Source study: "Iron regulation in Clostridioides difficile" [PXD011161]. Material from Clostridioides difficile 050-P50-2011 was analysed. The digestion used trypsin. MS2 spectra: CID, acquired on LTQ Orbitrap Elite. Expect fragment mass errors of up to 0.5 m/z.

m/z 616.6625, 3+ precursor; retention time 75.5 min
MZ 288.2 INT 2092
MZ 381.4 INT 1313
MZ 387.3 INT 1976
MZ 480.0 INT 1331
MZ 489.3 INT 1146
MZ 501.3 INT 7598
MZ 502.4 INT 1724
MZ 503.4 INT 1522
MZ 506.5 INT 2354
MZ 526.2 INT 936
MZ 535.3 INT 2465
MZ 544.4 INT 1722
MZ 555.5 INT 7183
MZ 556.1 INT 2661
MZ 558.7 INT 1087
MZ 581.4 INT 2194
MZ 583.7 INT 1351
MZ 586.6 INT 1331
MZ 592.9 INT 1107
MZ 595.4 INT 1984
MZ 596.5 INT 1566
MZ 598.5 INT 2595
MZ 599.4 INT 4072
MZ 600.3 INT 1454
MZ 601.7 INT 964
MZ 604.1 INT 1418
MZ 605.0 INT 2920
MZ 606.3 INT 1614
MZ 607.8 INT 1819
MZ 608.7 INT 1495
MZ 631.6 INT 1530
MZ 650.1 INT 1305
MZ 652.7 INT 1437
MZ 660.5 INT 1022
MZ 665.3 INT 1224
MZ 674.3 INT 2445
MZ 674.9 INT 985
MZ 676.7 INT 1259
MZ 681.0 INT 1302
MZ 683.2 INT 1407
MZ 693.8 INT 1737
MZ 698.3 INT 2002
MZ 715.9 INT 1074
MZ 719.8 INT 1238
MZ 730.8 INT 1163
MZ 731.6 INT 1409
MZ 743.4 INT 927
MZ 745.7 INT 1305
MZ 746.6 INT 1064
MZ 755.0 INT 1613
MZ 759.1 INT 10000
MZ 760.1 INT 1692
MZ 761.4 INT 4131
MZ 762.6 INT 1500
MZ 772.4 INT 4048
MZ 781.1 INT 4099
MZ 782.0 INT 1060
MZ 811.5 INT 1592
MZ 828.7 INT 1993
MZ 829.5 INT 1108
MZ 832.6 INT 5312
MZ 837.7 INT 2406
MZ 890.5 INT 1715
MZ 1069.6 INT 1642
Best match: ELKDITEEEFLNVIR [0.99]
Calculated mass: 1846.9676 Da; Precursor mass error: -1.1 ppm; Intensity explained: 31%; Backbone bonds with an ion: 7 of 14; Protein match: Phosphomethylpyrimidine synthase (thiC, Q186R0); Protein positions: 136-150; Precursor neutral mass: 1846.966 Da; Order not fixed by the main ion series: E1-I5, T6-E8, F10-L11
Assignments:
y4: 501.3
y6: 761.4
b13++: 781.1
b5: 599.4
b11++: 674.3
b14++: 837.7
y2: 288.2
y3: 387.3
y4 isotope: 502.4
b9++: 544.4
y7: 890.5
y6 isotope: 762.6
b5 isotope: 600.3
b12++: 731.6
b8++: 480.0
y6++: 381.4
y6-H2O: 743.4